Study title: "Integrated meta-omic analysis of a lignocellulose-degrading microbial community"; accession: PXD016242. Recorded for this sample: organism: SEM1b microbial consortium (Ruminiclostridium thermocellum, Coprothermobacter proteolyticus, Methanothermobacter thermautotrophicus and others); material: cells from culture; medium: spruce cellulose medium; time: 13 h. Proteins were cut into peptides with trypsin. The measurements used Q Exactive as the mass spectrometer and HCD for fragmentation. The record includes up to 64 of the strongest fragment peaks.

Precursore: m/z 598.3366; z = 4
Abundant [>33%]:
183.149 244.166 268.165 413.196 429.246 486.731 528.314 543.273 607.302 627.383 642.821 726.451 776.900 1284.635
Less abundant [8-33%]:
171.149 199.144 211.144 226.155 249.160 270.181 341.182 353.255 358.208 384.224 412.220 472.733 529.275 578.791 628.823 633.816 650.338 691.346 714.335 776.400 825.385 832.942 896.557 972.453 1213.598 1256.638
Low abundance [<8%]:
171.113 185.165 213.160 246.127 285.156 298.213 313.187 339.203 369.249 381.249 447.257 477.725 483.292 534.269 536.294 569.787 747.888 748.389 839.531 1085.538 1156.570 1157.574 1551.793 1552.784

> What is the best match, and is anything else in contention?
IREHSSDFLAGAPLGIVVVANPK (confidence 99%)

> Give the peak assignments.
y(2) (244.166), y(3) (358.208), y(4) (429.246), y(5) (528.314), y(6) (627.383), y(7) (726.451), y(8) (839.531), y(9) (896.557), b(4) (536.294), b(7) (825.385), b(7)²⁺ (413.196), b(8) (972.453), b(8)²⁺ (486.731), b(9) (1085.538), b(9)²⁺ (543.273), b(10) (1156.570), b(10)²⁺ (578.791), b(11) (1213.598), b(11)²⁺ (607.302), b(12) (1284.635), b(12)²⁺ (642.821), b(13)²⁺ (691.346), b(14)²⁺ (747.888), b(15) (1551.793), b(15)²⁺ (776.400), b(16)²⁺ (832.942), y(2)-H2O (226.155), y(3)-NH3 (341.182), y(4)-NH3 (412.220), b(8)-H2O²⁺ (477.725), b(9)-H2O²⁺ (534.269), b(10)-H2O²⁺ (569.787), b(12)-H2O²⁺ (633.816), a(12) (1256.638), int(LG) (171.113), int(VV-CO) (171.149), int(PL-CO) (183.149), int(IV-CO) (185.165), int(VV) (199.144), int(PL) (211.144), int(IV) (213.160), int(PLG) (268.165), int(GIV) (270.181), int(VAN) (285.156), int(VVV) (298.213), int(LAGA) (313.187), int(GAPL) (339.203), int(GIVV) (369.249), int(PLGI) (381.249), int(VVAN) (384.224), b(14)²⁺ iso1 (748.389), b(15)²⁺ iso1 (776.900), b(10) iso1 (1157.574), b(15) iso1 (1552.784)

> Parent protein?
Nitroreductase (Cthe_0579, A3DCY6, Acetivibrio thermocellus), residues 61 to 83.

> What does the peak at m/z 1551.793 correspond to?
m/z 1551.793 represents b(15), namely the first 15 residues (IREHSSDFLAGAPLG), charge 1+.